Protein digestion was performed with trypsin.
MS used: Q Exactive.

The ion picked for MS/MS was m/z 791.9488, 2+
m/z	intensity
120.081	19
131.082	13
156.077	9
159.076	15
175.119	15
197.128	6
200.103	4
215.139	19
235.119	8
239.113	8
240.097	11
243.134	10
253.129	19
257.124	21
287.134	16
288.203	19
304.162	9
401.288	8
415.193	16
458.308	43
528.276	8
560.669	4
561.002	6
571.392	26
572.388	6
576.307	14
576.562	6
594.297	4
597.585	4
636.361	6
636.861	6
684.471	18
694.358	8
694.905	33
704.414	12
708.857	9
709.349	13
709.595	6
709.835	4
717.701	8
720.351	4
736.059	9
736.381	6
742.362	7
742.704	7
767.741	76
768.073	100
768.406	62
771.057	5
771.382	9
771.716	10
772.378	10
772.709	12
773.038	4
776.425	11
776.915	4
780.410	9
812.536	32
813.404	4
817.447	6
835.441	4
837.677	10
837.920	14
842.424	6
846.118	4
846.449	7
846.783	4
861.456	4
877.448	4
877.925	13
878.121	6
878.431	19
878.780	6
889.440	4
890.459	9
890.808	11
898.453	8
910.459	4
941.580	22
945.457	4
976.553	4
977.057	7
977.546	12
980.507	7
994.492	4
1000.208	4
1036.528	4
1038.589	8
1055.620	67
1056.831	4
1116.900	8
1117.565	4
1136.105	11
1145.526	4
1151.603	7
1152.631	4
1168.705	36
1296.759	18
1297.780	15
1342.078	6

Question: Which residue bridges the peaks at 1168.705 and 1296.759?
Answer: The residue mass of glutamine (Q) is 128.059, which matches the gap of 128.054.

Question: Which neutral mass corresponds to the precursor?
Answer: 1581.883 Da, which is the difference m/z − 1.00728 multiplied by 2.

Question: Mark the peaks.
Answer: [(131.082, "a2"), (159.076, "b2"), (175.119, "y1"), (287.134, "b3"), (288.203, "y2"), (401.288, "y3"), (415.193, "b4"), (458.308, "y4"), (528.276, "b5"), (571.392, "y5"), (684.471, "y6"), (812.536, "y7"), (941.580, "y8"), (994.492, "b9-H2O"), (1038.589, "y9-NH3"), (1055.620, "y9"), (1168.705, "y10"), (1296.759, "y11")]

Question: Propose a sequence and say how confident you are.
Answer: SAQQLNEQLLGLLR
Conf.: very strong, 99%